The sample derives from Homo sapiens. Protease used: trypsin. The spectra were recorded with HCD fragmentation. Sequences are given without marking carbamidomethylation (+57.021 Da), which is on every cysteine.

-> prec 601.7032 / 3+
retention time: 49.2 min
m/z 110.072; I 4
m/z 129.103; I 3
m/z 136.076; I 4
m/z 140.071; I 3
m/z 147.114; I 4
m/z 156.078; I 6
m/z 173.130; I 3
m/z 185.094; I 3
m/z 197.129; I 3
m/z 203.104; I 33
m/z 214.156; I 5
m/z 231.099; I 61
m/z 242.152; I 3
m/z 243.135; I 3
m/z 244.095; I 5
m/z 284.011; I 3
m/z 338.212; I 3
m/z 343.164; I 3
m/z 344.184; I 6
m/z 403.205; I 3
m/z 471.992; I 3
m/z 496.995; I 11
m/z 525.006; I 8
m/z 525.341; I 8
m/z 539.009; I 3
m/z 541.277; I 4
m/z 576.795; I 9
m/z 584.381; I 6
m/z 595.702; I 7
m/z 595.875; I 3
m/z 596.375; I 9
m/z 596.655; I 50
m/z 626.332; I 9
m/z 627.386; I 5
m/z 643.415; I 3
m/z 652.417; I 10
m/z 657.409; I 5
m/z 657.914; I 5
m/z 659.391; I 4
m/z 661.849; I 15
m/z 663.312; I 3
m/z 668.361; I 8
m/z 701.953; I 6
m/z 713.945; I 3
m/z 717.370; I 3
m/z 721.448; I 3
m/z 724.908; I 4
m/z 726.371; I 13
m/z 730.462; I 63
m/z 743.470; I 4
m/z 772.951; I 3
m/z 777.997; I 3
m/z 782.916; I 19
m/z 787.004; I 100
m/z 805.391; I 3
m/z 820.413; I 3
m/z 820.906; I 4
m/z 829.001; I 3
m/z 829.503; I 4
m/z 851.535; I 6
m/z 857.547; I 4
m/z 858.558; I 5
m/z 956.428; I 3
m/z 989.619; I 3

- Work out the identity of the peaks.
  [(147.114, "y(1) +K"), (584.381, "y(5)"), (595.875, "y(10)++"), (652.417, "y(11)++ +L"), (701.953, "y(12)++ +V"), (730.462, "y(13)++ +G"), (787.004, "y(14)++ +I"), (525.006, "y(14)+++"), (851.535, "y(15)++ +E"), (231.099, "b(2) +TE"), (344.184, "b(3) +I"), (829.001, "b(15)++"), (129.103, "y(1)-H2O"), (643.415, "y(11)-H2O++"), (777.997, "y(14)-H2O++"), (203.104, "a(2)"), (595.702, "prec-H2O+++"), (243.135, "int(EI)"), (110.072, "imm H"), (525.341, "y(14)+++ isotope"), (829.503, "b(15)++ isotope")]

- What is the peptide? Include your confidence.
  TEIGVLLRLSHPNIIK [99%]